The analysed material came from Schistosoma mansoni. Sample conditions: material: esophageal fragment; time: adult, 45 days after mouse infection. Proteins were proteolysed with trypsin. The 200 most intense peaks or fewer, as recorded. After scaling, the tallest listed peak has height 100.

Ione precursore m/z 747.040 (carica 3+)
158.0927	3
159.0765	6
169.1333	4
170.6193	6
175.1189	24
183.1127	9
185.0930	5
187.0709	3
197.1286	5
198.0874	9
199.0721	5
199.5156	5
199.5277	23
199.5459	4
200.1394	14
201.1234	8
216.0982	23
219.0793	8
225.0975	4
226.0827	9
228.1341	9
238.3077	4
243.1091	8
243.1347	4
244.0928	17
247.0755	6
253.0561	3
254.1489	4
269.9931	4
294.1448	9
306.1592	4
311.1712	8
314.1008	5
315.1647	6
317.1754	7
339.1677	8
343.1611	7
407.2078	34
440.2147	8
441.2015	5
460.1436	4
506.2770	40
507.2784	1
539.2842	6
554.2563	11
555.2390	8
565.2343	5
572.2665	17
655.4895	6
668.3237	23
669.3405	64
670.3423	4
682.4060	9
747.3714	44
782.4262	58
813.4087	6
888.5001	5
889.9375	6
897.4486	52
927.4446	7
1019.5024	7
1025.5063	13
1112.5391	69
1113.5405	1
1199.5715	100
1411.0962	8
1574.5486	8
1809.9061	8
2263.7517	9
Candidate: QSIENLQNLSSQDLYVTMR 0.99
Molecular formula: C94H155N27O34S
Calculated mass: 2238.0950 Da
Explained intensity: 73%
Backbone bonds with an ion: 14 of 18
Labelled peaks: 158.0927 y1-NH3; 175.1189 y1; 183.1127 int(SI-H2O); 198.0874 b2-H2O; 199.0721 b2-NH3; 200.1394 int(NL-CO); 201.1234 int(SI); 216.0982 b2; 226.0827 int(EN-H2O); 228.1341 int(NL); 243.1091 int(QN); 243.1347 int(IE); 244.0928 int(EN); 306.1592 y2; 311.1712 b3-H2O; 315.1647 int(NLS); 407.2078 y3; 440.2147 b4-H2O; 441.2015 b4-NH3; 506.2770 y4; 507.2784 y4 13C; 554.2563 b5-H2O; 555.2390 b5-NH3; 572.2665 b5; 668.3237 b6-NH3; 669.3405 y5; 670.3423 y5 13C; 782.4262 y6; 813.4087 b7; 897.4486 y7; 927.4446 b8; 1025.5063 y8; 1112.5391 y9; 1113.5405 y9 13C; 1199.5715 y10